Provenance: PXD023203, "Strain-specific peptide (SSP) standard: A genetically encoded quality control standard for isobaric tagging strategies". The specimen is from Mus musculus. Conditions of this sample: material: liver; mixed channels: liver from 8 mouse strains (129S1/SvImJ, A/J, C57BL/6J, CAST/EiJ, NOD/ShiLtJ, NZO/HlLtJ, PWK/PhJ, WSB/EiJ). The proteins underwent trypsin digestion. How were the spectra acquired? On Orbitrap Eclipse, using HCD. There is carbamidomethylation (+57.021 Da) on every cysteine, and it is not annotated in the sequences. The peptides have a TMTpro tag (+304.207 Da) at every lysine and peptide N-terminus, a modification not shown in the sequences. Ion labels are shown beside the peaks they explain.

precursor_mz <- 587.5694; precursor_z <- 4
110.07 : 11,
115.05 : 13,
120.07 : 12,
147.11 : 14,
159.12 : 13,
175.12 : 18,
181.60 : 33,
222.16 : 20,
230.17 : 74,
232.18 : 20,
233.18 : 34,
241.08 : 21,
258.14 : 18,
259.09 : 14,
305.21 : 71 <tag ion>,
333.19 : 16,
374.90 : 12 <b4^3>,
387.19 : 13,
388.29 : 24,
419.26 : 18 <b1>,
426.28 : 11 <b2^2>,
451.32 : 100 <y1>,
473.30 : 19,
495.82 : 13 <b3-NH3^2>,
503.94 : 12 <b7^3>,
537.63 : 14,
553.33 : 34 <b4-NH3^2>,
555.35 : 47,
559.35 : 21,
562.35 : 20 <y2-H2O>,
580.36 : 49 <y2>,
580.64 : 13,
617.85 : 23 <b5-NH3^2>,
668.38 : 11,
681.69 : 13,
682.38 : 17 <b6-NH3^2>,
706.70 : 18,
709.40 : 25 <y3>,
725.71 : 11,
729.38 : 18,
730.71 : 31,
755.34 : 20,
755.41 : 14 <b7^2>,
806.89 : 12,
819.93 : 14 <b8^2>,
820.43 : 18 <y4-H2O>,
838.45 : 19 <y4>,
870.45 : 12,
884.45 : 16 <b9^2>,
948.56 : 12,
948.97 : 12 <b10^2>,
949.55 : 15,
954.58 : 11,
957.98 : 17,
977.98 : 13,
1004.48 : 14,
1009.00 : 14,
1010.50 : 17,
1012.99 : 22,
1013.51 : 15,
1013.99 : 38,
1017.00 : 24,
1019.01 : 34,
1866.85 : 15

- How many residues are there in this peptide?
  A total of 11 residues.

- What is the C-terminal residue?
  Lysine, i.e. K.

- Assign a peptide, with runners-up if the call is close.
  NKRDEEEEEEK
Estimated probability: 99%
Competing matches: nothing close

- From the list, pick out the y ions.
  y1, y2, y3 and y4.